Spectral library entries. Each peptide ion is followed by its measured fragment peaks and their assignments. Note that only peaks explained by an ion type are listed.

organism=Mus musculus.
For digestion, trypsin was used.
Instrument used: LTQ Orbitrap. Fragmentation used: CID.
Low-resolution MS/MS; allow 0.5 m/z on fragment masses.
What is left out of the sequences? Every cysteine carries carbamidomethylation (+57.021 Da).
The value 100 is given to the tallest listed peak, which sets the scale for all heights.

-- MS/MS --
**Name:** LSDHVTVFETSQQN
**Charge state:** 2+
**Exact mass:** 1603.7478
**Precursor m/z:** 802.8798
m/z	интенсивность %	отнесение
752.45	100	b7
853.49	63	y7
1028.58	44	b9
899.56	43	b8
753.60	34	b7 isotope
577.35	34	y5
854.46	31	y7 isotope
1129.65	26	b10
706.49	25	y6
900.61	24	b8 isotope
1130.69	22	b10 isotope
653.46	22	b6
1344.62	20	b12
734.45	15	b7-H2O
Reliability: 99%